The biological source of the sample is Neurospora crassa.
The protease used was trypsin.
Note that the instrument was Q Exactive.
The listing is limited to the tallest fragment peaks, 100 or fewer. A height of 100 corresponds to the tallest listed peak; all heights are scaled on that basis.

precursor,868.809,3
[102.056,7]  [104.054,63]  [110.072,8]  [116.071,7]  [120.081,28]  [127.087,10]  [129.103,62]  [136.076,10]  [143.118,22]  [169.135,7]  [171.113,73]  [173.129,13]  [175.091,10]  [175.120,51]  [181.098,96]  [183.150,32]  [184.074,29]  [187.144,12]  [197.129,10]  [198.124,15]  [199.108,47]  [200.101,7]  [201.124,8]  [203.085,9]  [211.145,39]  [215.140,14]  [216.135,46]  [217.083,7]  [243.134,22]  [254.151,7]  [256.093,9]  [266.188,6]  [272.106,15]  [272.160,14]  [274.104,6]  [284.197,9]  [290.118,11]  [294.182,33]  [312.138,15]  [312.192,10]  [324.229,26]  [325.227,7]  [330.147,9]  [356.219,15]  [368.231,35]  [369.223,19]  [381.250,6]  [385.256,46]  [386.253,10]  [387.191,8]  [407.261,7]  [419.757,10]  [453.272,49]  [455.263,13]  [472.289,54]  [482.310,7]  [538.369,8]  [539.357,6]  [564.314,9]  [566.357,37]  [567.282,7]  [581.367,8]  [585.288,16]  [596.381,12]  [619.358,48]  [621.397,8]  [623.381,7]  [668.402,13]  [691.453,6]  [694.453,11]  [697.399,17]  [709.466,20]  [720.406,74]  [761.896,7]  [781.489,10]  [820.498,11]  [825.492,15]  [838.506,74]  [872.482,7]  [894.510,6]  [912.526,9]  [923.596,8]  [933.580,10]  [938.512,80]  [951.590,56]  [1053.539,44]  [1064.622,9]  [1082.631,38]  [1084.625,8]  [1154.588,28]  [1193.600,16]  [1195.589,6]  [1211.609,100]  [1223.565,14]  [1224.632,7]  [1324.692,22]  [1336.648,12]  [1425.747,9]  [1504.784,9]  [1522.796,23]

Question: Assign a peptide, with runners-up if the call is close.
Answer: {"GLSKPLLELMPTLGTDAFTFSPIR": "confident, 99%"}

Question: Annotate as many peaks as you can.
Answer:
* 1211.609 = y11
* 181.098 = internal-PT-H2O
* 938.512 = y8
* 720.406 = y6
* 838.506 = b8
* 171.113 = b2
* 104.054 = imm(M)
* 951.590 = b9
* 472.289 = y4
* 175.120 = y1
* 453.272 = internal-PLLE
* 619.358 = y5
* 199.108 = internal-PT
* 385.256 = y3
* 216.135 = internal-SK
* 1053.539 = y9
* 211.145 = internal-PL
* 1082.631 = b10
* 566.357 = internal-PLLEL
* 368.231 = b4-H2O
* 294.182 = internal-PTL-H2O
* 183.150 = internal-PL-CO
* 120.081 = imm(F)
* 1154.588 = y10
* 324.229 = internal-PLL
* 1522.796 = y14
* 243.134 = internal-LE
* 1324.692 = y12
* 143.118 = a2
* 709.466 = b7
* 697.399 = internal-PLLELM
* 585.288 = internal-PTLGTD
* 1193.600 = y11-H2O
* 198.124 = internal-SK-H2O
* 312.138 = internal-MPT-H2O
* 356.219 = internal-LLE
* 215.140 = internal-TL
* 272.160 = internal-TLG
* 455.263 = y4-NH3
* 173.129 = internal-LS-CO
* 187.144 = internal-TL-CO
* 596.381 = b6
* 820.498 = b8-H2O
* 933.580 = b9-H2O
* 312.192 = internal-PTL
* 197.129 = internal-TL-H2O
* 419.757 = b8++
* 1064.622 = b10-H2O
* 1504.784 = y14-H2O
* 330.147 = internal-MPT
* 256.093 = internal-GTD-H2O
* 1425.747 = y13
* 923.596 = a9
* 387.191 = internal-LGTD
* 201.124 = internal-LS
* 254.151 = internal-TLG-H2O
* 761.896 = y14++
* 217.083 = internal-TD
* 102.056 = imm(E)
* 274.104 = internal-GTD
* 691.453 = b7-H2O

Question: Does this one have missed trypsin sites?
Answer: No site was missed.

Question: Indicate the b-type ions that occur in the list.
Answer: b2, b6, b7, b8, b9 and b10.